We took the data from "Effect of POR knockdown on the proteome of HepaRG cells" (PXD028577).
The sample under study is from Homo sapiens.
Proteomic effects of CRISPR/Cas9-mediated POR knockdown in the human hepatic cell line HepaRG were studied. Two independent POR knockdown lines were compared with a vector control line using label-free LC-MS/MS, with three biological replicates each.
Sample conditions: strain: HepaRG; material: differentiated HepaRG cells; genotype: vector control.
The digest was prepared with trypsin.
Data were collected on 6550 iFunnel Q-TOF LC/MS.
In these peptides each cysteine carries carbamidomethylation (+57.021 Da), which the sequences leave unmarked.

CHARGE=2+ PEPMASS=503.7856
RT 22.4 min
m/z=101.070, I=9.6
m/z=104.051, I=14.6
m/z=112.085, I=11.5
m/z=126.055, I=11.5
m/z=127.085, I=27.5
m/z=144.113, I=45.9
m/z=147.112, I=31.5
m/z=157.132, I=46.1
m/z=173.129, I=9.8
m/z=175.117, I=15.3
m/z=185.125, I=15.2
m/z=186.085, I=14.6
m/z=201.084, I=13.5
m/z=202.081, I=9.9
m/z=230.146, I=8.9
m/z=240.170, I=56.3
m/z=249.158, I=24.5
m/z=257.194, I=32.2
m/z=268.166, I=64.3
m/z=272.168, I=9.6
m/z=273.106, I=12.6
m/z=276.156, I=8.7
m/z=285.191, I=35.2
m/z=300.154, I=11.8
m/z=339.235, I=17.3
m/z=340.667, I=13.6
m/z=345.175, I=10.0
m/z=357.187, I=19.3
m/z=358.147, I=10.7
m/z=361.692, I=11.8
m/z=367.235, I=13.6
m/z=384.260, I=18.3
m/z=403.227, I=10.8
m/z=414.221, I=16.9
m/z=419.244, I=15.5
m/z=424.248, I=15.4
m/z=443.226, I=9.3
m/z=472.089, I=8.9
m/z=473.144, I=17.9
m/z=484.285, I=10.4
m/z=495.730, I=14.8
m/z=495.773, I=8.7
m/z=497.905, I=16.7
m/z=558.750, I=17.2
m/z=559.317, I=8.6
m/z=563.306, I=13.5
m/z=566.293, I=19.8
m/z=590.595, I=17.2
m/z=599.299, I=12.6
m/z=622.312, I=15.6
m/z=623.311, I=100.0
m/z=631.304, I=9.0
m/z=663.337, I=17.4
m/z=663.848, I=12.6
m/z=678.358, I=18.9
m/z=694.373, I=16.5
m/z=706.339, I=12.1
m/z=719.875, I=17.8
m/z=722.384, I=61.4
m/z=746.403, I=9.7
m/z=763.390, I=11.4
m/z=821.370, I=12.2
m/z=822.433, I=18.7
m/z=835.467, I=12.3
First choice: K[Carbamyl]LVGYLDR, probability 0.90
Mods: carbamylation on K1
Theoretical neutral mass: 1005.5607 Da
Precursor mass error: -4.1 ppm
Share of listed intensity explained: 37%
Bonds covered: 6 of 7
From protein: Prosaposin (PSAP, P07602)
Location: 414-421
Precursor neutral mass: 1005.557 Da
Order not fixed by the main ion series: L6-D7
Assignments:
m/z=101.070, I=9.6 n/a
m/z=104.051, I=14.6 n/a
m/z=112.085, I=11.5 n/a
m/z=126.055, I=11.5 n/a
m/z=127.085, I=27.5 n/a
m/z=144.113, I=45.9 a(1)
m/z=147.112, I=31.5 n/a
m/z=157.132, I=46.1 n/a
m/z=173.129, I=9.8 n/a
m/z=175.117, I=15.3 y(1)
m/z=185.125, I=15.2 n/a
m/z=186.085, I=14.6 n/a
m/z=201.084, I=13.5 n/a
m/z=202.081, I=9.9 n/a
m/z=230.146, I=8.9 n/a
m/z=240.170, I=56.3 n/a
m/z=249.158, I=24.5 n/a
m/z=257.194, I=32.2 a(2)
m/z=268.166, I=64.3 b(2)-NH3
m/z=272.168, I=9.6 n/a
m/z=273.106, I=12.6 n/a
m/z=276.156, I=8.7 n/a
m/z=285.191, I=35.2 b(2)
m/z=300.154, I=11.8 n/a
m/z=339.235, I=17.3 n/a
m/z=340.667, I=13.6 n/a
m/z=345.175, I=10.0 n/a
m/z=357.187, I=19.3 n/a
m/z=358.147, I=10.7 n/a
m/z=361.692, I=11.8 y(6)^2+
m/z=367.235, I=13.6 b(3)-NH3
m/z=384.260, I=18.3 b(3)
m/z=403.227, I=10.8 y(3)
m/z=414.221, I=16.9 n/a
m/z=419.244, I=15.5 n/a
m/z=424.248, I=15.4 b(4)-NH3
m/z=443.226, I=9.3 n/a
m/z=472.089, I=8.9 n/a
m/z=473.144, I=17.9 n/a
m/z=484.285, I=10.4 n/a
m/z=495.730, I=14.8 n/a
m/z=495.773, I=8.7 n/a
m/z=497.905, I=16.7 n/a
m/z=558.750, I=17.2 n/a
m/z=559.317, I=8.6 n/a
m/z=563.306, I=13.5 n/a
m/z=566.293, I=19.8 y(4)
m/z=590.595, I=17.2 n/a
m/z=599.299, I=12.6 n/a
m/z=622.312, I=15.6 n/a
m/z=623.311, I=100.0 y(5)
m/z=631.304, I=9.0 n/a
m/z=663.337, I=17.4 n/a
m/z=663.848, I=12.6 n/a
m/z=678.358, I=18.9 n/a
m/z=694.373, I=16.5 n/a
m/z=706.339, I=12.1 n/a
m/z=719.875, I=17.8 n/a
m/z=722.384, I=61.4 y(6)
m/z=746.403, I=9.7 n/a
m/z=763.390, I=11.4 n/a
m/z=821.370, I=12.2 n/a
m/z=822.433, I=18.7 n/a
m/z=835.467, I=12.3 y(7)